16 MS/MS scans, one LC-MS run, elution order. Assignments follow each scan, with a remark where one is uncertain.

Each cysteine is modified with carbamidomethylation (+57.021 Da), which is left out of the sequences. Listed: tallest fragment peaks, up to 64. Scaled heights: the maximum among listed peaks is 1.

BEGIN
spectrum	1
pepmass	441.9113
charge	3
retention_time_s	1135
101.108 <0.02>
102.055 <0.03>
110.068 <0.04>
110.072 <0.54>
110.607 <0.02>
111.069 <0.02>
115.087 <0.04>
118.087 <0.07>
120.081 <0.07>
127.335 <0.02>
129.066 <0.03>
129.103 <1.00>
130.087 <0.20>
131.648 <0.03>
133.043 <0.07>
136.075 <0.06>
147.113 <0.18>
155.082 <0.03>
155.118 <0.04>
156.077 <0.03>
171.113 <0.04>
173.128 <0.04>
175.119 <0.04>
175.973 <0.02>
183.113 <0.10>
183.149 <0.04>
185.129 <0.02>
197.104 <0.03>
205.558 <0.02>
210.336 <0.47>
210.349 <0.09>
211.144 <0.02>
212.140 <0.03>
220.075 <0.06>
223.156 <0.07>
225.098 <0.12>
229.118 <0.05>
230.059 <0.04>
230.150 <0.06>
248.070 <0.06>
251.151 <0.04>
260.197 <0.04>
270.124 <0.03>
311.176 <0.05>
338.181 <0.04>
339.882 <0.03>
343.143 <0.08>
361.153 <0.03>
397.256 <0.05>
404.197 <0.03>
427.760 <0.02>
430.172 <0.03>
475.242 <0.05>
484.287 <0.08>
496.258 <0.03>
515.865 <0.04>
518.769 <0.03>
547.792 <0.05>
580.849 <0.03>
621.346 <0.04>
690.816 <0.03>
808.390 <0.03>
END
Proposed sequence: TKCSLLHSHIK
Match confidence: 95%
Annotation: immonium K (101.108), immonium H (110.072), y1-H2O (129.103), y1-NH3 (130.087), immonium C(cam) (133.043), y1 (147.113), b2-H2O (212.140), b2 (230.150), y2 (260.197), y5++ (311.176), LHS internal (338.181), CSL-H2O internal (343.143), CSL internal (361.153), y3 (397.256), LHSH internal (475.242), y4 (484.287), y9++ (547.792), y5 (621.346)

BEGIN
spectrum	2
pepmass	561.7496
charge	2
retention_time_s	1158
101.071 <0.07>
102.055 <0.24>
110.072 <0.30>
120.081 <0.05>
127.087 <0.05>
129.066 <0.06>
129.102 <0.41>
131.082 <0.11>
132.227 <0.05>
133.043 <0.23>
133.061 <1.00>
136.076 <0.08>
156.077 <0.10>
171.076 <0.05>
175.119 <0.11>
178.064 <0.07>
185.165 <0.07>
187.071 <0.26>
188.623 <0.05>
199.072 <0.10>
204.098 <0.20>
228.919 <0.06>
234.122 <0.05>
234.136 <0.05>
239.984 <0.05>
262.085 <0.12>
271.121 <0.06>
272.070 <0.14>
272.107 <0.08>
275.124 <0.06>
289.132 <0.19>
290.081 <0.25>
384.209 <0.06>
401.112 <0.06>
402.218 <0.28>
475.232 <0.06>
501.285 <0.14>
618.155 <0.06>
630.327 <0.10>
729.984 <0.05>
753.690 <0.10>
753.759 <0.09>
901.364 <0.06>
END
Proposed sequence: CKIVECEAN
Match confidence: 95%
Annotation: immonium E (102.055), a1 (133.043), y1 (133.061), y2-NH3 (187.071), y2 (204.098), EC-CO internal (262.085), b2-H2O (271.121), EC-H2O internal (272.070), b2-NH3 (272.107), b2 (289.132), EC internal (290.081), b3-H2O (384.209), b3 (402.218), b4 (501.285), b5 (630.327)

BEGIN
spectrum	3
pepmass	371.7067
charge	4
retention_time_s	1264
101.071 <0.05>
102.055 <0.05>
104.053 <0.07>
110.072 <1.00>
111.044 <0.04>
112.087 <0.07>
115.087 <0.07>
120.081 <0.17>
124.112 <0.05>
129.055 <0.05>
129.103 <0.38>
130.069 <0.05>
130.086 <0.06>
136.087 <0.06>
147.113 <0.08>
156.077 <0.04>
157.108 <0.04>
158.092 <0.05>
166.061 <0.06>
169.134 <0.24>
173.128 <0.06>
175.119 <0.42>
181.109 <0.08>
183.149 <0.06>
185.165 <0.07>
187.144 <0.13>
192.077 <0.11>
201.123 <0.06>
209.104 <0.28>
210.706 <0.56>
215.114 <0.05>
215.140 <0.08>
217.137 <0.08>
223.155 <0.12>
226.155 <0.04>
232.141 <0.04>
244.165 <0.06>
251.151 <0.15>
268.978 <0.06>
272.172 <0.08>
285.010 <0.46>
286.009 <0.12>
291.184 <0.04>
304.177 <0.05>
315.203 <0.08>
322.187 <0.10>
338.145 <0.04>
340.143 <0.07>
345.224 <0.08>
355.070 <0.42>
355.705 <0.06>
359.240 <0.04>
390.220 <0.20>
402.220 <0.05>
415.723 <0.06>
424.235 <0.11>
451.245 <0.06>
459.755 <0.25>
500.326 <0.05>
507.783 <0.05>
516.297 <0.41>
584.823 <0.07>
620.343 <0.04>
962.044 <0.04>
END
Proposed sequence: IMAHLAHELHRR
Match confidence: 99%
Annotation: immonium E (102.055), immonium M (104.053), immonium H (110.072), immonium R-NH3 (112.087), y1-H2O (157.108), y1-NH3 (158.092), y1 (175.119), a2 (217.137), y4++ (291.184), AHL internal (322.187), AHE internal (338.145), MAH internal (340.143), y5++ (355.705), y9+++ (390.220), y6-NH3++ (415.723), y6++ (424.235), y3-NH3 (451.245), y7++ (459.755), y8-NH3++ (507.783), y8++ (516.297), y9++ (584.823), y10++ (620.343)

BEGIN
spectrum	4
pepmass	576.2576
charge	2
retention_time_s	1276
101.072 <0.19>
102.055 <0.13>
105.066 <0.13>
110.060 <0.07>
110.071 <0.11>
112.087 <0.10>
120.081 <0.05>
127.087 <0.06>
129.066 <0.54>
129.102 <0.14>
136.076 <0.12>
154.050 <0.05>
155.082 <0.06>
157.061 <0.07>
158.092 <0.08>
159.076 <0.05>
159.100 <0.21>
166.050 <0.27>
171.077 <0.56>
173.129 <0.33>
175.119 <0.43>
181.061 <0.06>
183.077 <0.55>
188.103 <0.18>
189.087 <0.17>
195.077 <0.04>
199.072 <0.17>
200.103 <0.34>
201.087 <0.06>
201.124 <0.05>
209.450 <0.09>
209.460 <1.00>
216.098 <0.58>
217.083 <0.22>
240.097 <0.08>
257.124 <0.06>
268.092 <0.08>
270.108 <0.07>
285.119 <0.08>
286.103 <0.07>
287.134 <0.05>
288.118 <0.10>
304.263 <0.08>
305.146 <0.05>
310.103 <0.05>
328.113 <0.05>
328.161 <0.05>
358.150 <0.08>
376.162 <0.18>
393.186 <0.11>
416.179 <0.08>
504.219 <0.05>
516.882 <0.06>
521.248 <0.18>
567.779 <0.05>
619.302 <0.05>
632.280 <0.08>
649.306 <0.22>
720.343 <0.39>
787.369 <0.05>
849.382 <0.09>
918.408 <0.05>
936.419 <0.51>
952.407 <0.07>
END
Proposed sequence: TNSECGQISR
Match confidence: 80%
Annotation: immonium Q (101.072), immonium E (102.055), immonium R-NH3 (112.087), y1-NH3 (158.092), y1 (175.119), a2 (188.103), b2-NH3 (199.072), b2 (216.098), b3-H2O (285.119), b3-NH3 (286.103), y6 (720.343), y7 (849.382), y8-H2O (918.408), y8 (936.419)

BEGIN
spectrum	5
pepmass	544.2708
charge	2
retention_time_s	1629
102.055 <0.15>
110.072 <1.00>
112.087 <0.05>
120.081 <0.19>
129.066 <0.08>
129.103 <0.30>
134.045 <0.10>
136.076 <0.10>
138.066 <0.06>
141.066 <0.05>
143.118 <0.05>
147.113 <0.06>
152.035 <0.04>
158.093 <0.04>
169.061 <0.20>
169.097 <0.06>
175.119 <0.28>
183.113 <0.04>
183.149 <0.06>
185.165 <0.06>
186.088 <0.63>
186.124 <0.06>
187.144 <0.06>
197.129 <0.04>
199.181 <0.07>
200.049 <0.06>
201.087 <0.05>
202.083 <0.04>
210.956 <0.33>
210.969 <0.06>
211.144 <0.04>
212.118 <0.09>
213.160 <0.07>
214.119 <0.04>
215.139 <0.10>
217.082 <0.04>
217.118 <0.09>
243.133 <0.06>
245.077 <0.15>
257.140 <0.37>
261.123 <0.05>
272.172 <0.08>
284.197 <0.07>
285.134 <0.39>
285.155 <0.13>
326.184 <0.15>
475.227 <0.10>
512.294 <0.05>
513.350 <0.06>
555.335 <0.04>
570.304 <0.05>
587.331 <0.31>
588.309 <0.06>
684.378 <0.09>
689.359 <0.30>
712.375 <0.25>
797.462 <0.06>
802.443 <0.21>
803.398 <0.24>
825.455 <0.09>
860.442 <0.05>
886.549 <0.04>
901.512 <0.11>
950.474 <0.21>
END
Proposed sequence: HFSEPFPAR
Match confidence: 70%
Annotation: immonium E (102.055), immonium H (110.072), immonium R-NH3 (112.087), immonium F (120.081), y1-NH3 (158.093), y1 (175.119), a2 (257.140), b2 (285.134), y3-NH3 (326.184), y5-NH3 (570.304), y5 (587.331), y7 (803.398), y8 (950.474)

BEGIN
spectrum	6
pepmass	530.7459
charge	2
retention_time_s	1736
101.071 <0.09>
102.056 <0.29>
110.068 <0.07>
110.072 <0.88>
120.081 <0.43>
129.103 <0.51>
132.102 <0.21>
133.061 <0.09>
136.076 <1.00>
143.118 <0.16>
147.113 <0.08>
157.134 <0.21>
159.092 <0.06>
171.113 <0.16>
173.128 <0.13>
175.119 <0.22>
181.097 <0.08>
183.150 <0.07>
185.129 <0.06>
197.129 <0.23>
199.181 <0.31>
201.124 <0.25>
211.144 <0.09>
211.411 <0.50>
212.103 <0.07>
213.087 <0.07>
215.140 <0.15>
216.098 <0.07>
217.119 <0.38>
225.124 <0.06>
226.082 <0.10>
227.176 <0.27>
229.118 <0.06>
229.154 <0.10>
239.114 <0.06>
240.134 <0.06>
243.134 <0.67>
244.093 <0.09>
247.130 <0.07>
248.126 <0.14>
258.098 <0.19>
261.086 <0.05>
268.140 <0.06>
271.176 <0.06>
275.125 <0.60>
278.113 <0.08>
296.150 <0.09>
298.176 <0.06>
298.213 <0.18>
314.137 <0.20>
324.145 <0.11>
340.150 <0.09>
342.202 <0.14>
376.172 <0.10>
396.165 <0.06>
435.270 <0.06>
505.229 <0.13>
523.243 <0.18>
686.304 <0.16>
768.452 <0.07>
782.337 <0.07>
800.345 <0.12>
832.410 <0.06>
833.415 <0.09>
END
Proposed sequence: no peptide assigned

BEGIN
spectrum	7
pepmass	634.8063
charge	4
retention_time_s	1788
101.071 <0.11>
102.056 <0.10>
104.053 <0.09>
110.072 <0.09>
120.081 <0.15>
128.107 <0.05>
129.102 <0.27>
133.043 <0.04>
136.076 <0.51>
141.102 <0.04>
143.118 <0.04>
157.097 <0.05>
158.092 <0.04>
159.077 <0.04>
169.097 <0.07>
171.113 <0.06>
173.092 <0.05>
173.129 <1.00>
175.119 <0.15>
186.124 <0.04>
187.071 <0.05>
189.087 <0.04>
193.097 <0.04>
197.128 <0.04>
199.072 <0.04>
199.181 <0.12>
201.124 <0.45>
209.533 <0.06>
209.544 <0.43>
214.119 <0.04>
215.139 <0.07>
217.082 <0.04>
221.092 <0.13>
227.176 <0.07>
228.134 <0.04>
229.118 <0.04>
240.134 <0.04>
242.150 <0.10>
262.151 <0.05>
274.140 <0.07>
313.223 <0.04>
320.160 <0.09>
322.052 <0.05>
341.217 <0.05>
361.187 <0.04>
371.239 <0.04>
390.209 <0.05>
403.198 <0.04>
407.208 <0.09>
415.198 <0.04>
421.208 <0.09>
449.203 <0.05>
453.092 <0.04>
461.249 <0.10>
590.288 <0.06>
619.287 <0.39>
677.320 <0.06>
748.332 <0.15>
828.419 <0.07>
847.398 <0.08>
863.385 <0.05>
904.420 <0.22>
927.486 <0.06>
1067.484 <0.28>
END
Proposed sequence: IITSHGFKVDNSCLTGESEAQSR
Match confidence: 90%
Annotation: immonium Q (101.071), immonium E (102.056), immonium H (110.072), immonium F (120.081), immonium C(cam) (133.043), y1-NH3 (158.092), y1 (175.119), a2 (199.181), b2 (227.176), y2 (262.151), y3 (390.209), y4 (461.249), y5 (590.288), y6 (677.320), b15-H2O++ (828.419), y8 (863.385)

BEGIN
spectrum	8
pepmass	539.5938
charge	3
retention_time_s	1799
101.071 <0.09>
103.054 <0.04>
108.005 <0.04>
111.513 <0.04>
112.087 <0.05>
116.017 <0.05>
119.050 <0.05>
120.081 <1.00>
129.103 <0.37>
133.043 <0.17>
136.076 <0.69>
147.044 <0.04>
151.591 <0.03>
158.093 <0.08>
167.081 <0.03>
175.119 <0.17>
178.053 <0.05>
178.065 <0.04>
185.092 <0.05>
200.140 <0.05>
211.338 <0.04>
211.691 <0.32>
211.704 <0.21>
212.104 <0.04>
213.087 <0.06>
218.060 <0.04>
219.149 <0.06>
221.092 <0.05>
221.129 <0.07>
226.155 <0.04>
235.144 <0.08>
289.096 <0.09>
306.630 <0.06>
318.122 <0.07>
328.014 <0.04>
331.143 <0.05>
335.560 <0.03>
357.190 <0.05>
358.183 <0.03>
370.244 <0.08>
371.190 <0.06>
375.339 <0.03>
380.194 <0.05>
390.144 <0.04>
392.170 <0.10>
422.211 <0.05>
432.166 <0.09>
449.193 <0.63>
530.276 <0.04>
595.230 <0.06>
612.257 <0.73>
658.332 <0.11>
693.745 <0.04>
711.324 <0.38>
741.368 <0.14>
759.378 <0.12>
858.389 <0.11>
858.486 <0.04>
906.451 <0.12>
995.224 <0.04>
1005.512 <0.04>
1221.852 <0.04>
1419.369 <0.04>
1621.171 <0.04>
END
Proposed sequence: no confident match

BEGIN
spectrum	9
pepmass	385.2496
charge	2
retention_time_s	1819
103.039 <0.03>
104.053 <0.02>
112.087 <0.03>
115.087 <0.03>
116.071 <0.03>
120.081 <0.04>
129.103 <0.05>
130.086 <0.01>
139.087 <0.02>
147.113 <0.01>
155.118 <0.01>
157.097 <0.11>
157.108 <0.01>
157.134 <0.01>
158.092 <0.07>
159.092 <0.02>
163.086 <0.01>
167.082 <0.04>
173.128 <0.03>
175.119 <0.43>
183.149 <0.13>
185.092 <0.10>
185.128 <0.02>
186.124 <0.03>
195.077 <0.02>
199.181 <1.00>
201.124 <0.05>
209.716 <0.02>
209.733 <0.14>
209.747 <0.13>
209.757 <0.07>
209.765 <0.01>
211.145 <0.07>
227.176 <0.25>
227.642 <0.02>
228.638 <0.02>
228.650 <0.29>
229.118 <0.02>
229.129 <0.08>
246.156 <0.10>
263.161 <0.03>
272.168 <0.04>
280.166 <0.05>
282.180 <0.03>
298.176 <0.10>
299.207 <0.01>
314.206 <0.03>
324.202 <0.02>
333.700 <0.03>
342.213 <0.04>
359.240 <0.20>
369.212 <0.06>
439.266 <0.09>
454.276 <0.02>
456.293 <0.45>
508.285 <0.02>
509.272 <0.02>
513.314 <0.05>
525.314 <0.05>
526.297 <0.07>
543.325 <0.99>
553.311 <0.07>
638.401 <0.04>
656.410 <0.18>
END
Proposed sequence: ILSIAPR
Match confidence: 35%
Other contenders: LLSLAPR [35%]
The I/L forms fit the peaks equally well.
Annotation (top candidate): immonium R-NH3 (112.087), y1-H2O (157.108), IA-CO internal (157.134), y1-NH3 (158.092), LS-CO internal (173.128), y1 (175.119), IA internal (185.128), a2 (199.181), LS internal (201.124), b2 (227.176), y4++ (228.650), y5-H2O++ (263.161), IAP internal (282.180), b3 (314.206), SIAP internal (369.212), y4-NH3 (439.266), y4 (456.293), y5-H2O (525.314), y5-NH3 (526.297), y5 (543.325), y6-H2O (638.401), y6 (656.410)

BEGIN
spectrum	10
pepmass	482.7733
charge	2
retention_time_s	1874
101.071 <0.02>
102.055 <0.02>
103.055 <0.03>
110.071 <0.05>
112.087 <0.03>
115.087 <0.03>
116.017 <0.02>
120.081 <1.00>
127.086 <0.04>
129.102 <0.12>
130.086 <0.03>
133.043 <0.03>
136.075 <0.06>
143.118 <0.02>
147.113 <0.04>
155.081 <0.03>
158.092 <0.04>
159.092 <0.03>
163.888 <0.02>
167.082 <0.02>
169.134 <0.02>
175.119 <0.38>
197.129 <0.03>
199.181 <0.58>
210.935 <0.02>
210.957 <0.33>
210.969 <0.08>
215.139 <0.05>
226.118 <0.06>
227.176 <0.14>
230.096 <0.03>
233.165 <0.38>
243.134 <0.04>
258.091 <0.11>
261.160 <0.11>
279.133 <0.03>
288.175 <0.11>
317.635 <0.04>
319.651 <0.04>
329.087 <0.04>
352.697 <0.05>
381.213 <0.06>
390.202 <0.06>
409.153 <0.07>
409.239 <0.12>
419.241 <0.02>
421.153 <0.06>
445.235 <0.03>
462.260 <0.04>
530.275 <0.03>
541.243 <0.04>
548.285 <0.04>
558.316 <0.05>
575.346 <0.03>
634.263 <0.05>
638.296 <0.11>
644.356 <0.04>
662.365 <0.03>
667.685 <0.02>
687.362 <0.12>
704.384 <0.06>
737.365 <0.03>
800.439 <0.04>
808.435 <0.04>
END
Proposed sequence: unidentified

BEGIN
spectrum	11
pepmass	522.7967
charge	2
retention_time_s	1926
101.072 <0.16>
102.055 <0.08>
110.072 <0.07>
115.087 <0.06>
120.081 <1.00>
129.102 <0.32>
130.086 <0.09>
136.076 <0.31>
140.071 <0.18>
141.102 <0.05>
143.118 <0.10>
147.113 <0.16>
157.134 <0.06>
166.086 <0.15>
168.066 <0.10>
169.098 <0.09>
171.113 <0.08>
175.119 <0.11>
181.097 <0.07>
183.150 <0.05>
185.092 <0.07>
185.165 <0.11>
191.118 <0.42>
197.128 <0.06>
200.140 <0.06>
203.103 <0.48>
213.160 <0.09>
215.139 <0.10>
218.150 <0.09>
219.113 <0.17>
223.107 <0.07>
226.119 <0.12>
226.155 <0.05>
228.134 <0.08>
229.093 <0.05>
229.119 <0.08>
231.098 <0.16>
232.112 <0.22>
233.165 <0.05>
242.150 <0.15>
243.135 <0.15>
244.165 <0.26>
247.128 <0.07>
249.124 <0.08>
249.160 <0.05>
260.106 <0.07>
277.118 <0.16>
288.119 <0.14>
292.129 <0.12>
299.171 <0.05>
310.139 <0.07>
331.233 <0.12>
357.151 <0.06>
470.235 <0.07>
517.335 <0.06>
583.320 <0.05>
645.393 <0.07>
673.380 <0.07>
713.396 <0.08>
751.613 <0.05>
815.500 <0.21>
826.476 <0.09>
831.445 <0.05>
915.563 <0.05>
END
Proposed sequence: AFLQNNLPK
Match confidence: 65%
Annotation: immonium Q (101.072), immonium F (120.081), y1-H2O (129.102), y1-NH3 (130.086), y1 (147.113), a2 (191.118), b2 (219.113), y2-H2O (226.155), y2 (244.165), QNN internal (357.151), LQNN internal (470.235), y6 (713.396), y7 (826.476)
Looks chimeric with: TEGLQSVLAK (2+, m/z 523.30): y2 (218.150), b2 (231.098), b3 (288.119), y3 (331.233), y5 (517.335), y6 (645.393), y8 (815.500)

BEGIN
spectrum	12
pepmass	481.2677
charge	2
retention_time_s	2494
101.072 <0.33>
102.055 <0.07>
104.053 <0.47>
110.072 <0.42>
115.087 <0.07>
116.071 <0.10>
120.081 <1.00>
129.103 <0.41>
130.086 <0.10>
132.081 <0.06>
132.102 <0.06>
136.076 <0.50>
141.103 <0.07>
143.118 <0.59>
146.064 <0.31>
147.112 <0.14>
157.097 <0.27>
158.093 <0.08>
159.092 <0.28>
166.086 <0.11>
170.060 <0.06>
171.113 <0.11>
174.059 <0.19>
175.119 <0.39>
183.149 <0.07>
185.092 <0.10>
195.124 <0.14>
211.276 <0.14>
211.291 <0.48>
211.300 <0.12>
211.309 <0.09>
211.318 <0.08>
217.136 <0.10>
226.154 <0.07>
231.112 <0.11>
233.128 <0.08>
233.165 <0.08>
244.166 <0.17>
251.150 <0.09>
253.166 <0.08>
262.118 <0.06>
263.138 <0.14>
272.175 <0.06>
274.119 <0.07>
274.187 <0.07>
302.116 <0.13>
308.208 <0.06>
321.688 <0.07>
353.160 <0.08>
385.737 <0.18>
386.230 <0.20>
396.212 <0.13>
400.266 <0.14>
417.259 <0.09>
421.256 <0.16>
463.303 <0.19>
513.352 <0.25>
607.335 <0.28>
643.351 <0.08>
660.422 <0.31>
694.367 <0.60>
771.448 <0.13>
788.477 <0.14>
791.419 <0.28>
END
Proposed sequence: (ac)-MQFLRPK
Match confidence: 95%
Annotation: immonium Q (101.072), immonium M (104.053), immonium F (120.081), y1-H2O (129.103), y1-NH3 (130.086), a1 (146.064), y1 (147.112), b1 (174.059), y2-H2O (226.154), y2 (244.166), a2 (274.119), b2 (302.116), y6-NH3++ (386.230), y3 (400.266), FLR internal (417.259), y4 (513.352), y5 (660.422), y6-NH3 (771.448), y6 (788.477)

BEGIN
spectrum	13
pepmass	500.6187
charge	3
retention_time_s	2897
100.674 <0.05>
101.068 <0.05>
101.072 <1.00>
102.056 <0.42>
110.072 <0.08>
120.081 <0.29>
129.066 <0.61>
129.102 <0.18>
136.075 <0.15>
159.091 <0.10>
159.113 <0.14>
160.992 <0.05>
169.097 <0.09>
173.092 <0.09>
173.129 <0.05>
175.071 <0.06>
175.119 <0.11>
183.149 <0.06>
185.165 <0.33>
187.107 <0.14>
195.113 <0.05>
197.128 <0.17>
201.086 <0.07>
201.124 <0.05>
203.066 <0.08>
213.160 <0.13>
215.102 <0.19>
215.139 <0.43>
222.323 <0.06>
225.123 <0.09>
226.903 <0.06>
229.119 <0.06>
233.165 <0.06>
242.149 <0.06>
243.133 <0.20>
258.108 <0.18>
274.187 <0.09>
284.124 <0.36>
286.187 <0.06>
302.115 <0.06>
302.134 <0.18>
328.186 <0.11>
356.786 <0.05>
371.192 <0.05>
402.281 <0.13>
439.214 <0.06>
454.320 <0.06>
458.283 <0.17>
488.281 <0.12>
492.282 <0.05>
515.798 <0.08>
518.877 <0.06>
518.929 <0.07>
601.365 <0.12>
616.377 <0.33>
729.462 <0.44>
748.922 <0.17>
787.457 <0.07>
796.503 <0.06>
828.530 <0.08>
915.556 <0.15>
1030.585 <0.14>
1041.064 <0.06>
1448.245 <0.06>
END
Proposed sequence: unassigned

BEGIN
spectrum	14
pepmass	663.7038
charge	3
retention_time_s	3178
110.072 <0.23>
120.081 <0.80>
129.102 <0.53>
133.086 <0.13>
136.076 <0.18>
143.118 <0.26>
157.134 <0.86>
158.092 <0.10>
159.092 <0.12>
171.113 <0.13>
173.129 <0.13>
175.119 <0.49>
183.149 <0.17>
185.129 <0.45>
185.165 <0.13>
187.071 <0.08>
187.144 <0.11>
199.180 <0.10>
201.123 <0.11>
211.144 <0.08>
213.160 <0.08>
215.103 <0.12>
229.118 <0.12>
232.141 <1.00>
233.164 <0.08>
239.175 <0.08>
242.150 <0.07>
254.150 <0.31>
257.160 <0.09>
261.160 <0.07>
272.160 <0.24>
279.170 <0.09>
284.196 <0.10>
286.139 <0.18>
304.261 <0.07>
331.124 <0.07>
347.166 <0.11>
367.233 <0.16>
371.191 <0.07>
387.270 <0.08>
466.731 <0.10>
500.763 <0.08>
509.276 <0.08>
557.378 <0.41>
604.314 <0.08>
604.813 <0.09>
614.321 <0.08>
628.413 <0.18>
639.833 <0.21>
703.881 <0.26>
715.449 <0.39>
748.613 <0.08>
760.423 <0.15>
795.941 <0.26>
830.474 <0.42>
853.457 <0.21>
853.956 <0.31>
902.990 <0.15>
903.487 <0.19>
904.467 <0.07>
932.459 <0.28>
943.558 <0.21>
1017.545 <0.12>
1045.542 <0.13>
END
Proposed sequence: ALVDALKAPLRFAFEDGR
Match confidence: 99%
Annotation: immonium F (120.081), a2 (157.134), y1-NH3 (158.092), y1 (175.119), PL-CO internal (183.149), b2 (185.129), LV-CO internal (185.165), DA internal (187.071), PL internal (211.144), LV internal (213.160), VD internal (215.103), y2 (232.141), b3 (284.196), VDA internal (286.139), y3 (347.166), y10++ (604.314), y10++ 13C (604.813), y11++ (639.833), y12++ (703.881), y13++ (760.423), y14++ (795.941), y15++ (853.457), y15++ 13C (853.956), y16++ (902.990), y16++ 13C (903.487)
Looks chimeric with: INRETFNGLLDSAGLLVR (3+, m/z 663.37): y3 (387.270), y5 (557.378), y6 (628.413), y7 (715.449), y8 (830.474), b8 (932.459), y9 (943.558), b9 (1045.542)

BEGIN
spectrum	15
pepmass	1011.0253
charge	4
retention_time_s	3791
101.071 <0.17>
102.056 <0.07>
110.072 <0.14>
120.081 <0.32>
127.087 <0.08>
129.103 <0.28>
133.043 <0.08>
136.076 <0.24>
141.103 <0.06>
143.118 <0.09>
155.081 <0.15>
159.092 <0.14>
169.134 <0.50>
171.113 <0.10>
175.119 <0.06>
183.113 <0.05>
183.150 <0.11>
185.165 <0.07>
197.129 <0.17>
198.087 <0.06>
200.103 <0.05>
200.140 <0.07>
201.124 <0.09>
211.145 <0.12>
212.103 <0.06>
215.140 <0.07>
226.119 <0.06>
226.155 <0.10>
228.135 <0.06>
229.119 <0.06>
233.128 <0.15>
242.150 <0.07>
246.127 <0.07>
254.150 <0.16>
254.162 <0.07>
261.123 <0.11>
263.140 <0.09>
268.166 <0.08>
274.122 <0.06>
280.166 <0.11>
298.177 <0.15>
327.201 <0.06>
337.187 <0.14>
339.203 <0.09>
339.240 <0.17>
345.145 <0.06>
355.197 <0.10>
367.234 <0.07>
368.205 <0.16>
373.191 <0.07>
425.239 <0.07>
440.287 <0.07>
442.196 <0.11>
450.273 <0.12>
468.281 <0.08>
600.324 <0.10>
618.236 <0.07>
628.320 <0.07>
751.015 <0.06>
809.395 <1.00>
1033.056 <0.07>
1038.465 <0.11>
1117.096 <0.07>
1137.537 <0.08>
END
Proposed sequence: unknown

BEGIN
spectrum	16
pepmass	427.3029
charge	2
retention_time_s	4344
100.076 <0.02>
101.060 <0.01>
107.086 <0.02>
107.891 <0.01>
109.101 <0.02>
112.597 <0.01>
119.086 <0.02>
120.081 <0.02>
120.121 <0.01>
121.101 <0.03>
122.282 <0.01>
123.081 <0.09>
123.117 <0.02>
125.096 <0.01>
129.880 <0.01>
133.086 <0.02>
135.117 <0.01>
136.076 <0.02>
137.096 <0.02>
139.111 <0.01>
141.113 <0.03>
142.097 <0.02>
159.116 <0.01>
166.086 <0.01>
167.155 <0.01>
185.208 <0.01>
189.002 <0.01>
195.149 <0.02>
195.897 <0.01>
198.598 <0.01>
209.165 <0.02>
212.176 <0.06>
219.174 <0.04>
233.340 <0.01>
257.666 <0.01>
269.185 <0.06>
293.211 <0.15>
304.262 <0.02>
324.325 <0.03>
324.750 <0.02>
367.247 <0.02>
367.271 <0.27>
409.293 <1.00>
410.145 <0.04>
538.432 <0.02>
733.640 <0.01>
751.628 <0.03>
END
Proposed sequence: none found

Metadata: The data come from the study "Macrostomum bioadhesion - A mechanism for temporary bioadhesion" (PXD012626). The biological source of the sample is Macrostomum lignano. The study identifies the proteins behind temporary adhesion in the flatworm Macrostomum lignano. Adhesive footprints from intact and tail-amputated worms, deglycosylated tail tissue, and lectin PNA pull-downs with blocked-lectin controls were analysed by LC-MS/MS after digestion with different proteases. Proteins were digested with trypsin. Data were collected with HCD fragmentation on Q Exactive.